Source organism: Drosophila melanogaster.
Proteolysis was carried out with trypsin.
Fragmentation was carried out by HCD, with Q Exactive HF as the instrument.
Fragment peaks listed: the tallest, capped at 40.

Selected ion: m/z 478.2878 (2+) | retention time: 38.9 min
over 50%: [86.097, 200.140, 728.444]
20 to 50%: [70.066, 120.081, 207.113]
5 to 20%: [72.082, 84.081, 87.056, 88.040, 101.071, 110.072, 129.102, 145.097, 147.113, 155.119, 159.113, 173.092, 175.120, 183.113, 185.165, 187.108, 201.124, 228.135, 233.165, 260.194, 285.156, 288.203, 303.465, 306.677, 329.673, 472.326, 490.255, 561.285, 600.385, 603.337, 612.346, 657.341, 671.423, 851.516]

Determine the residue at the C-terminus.
The residue is arginine (R).

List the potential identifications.
NLGAQALIR
P(correct): 0.99

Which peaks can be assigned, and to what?
86.097 -> L/I immonium, 87.056 -> a1, 101.071 -> Q immonium, 175.120 -> y1, 200.140 -> a2, 228.135 -> b2, 285.156 -> b3, 288.203 -> y2, 472.326 -> y4, 600.385 -> y5, 671.423 -> y6, 728.444 -> y7

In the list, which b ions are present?
b2 and b3.